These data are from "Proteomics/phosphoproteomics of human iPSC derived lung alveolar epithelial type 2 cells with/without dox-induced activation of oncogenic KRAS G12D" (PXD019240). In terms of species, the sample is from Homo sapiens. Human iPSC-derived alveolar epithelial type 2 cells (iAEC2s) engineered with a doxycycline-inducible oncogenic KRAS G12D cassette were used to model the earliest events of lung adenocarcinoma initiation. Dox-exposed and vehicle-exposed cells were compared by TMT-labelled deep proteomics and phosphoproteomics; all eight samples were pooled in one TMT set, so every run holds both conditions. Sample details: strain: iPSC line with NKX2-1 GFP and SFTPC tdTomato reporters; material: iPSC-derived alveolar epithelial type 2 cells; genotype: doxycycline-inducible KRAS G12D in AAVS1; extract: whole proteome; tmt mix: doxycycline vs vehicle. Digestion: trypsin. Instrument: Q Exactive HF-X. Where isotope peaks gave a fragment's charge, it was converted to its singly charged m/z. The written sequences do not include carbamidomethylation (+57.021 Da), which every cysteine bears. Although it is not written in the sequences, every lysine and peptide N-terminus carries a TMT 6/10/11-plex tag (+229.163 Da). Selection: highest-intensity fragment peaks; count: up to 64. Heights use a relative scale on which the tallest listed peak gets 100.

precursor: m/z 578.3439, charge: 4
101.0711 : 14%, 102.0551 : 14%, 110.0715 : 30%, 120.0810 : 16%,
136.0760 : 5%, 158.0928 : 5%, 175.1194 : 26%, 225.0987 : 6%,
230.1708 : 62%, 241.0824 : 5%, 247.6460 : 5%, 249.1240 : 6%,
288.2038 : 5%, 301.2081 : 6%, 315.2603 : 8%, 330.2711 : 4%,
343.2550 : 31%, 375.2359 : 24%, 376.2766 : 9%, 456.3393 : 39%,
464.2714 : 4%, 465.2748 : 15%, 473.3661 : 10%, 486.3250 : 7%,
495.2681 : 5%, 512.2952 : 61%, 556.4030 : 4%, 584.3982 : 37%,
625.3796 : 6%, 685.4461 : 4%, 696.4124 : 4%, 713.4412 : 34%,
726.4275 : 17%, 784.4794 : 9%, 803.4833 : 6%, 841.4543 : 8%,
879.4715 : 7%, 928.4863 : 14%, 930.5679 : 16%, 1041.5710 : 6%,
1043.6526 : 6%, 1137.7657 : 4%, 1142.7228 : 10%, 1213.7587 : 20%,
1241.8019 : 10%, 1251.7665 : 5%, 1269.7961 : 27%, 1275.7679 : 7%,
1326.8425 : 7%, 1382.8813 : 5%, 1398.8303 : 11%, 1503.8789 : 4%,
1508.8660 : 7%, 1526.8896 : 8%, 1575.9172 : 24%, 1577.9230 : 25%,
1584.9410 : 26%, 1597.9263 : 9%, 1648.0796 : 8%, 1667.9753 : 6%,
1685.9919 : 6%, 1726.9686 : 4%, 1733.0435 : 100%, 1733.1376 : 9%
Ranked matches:
1) LLQEAQKLSDTLHSLR, 99%
Molecular formula: C96[13C]8H178N26[15N]2O30 | Calculated monoisotopic mass: 2309.3473 Da | Precursor error: -0.3 ppm | Bond coverage: 15 of 15 | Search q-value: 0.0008 | Protein: Chromosome transmission fidelity protein 18 homolog (CHTF18, Q8WVB6) | Species: Homo sapiens | Precursor neutral mass: 2309.346 Da | Residues whose order the peaks leave open: none
Fragment matches:
Q immonium: 101.0711
E immonium: 102.0551
H immonium: 110.0715
y1-NH3: 158.0928
y1: 175.1194
internal HS: 225.0987
whole tag: 230.1708
y4-H2O^2: 247.6460
y2: 288.2038
a1: 315.2603
b1: 343.2550
y3: 375.2359
b2: 456.3393
internal QK: 486.3250
y4-NH3: 495.2681
y4: 512.2952
a3: 556.4030
b3: 584.3982
y5: 625.3796
a4: 685.4461
b4-NH3: 696.4124
b4: 713.4412
y6: 726.4275
b5: 784.4794
y7: 841.4543
y8: 928.4863
y9: 1041.5710
a7: 1241.8019
b7: 1269.7961
b8: 1382.8813
y10: 1398.8303
y11-H2O: 1508.8660
y11: 1526.8896
b10: 1584.9410
y12: 1597.9263
b11-H2O: 1667.9753
b11: 1685.9919
y13: 1726.9686